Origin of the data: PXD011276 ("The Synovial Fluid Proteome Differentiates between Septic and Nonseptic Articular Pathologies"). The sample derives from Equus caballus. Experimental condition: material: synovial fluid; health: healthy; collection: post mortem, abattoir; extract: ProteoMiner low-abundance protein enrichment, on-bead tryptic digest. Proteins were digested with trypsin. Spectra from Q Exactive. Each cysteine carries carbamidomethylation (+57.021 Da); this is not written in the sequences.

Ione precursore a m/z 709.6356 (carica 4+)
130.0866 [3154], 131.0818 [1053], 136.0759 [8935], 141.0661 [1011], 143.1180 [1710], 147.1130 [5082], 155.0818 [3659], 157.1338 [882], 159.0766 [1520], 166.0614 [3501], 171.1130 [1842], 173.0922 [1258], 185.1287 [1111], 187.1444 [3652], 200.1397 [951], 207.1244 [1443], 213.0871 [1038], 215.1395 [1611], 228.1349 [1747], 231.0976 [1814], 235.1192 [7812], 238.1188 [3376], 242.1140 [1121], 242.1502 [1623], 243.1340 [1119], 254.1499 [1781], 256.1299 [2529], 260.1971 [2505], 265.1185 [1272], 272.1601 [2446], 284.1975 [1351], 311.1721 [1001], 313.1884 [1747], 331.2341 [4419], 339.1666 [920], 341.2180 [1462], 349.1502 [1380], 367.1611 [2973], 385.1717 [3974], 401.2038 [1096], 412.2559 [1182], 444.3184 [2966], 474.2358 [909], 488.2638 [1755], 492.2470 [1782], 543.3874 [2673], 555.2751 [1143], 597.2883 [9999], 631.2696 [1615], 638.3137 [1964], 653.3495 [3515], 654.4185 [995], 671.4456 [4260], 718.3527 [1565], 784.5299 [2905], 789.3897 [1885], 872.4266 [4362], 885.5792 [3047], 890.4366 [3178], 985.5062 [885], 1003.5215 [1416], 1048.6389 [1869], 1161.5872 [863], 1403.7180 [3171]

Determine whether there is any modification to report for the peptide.
No reportable modification.

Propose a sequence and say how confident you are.
PHPGVTEATITGLEPGTEYTIQVIAIK (prob. 99%)

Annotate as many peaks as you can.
[(147.1130, "y1"), (260.1971, "y2"), (331.2341, "y3"), (444.3184, "y4"), (543.3874, "y5"), (671.4456, "y6"), (784.5299, "y7"), (885.5792, "y8"), (1048.6389, "y9"), (235.1192, "b2"), (488.2638, "b5"), (718.3527, "b7"), (789.3897, "b8"), (890.4366, "b9"), (1003.5215, "b10"), (1161.5872, "b12"), (1403.7180, "b14"), (130.0866, "y1-17"), (654.4185, "y6-17"), (872.4266, "b9-18"), (985.5062, "b10-18"), (207.1244, "a2"), (131.0818, "internal TG-28"), (141.0661, "internal TG-18"), (143.1180, "internal GL-28"), (155.0818, "internal PG"), (157.1338, "internal IA-28"), (159.0766, "internal TG"), (171.1130, "internal GL"), (173.0922, "internal AT"), (185.1287, "internal IA"), (187.1444, "internal TI-28"), (200.1397, "internal QV-28"), (213.0871, "internal TE-18"), (215.1395, "internal TI"), (228.1349, "internal QV"), (231.0976, "internal TE"), (238.1188, "internal PGT-18"), (242.1502, "internal IQ"), (243.1340, "internal LE"), (254.1499, "internal PGV"), (256.1299, "internal PGT"), (265.1185, "internal YT"), (272.1601, "internal ITG"), (284.1975, "internal VIA"), (341.2180, "internal IQV"), (385.1717, "internal EPGT"), (401.2038, "internal VTEA"), (412.2559, "internal QVIA"), (555.2751, "internal PGVTEA"), (136.0759, "immonium Y")]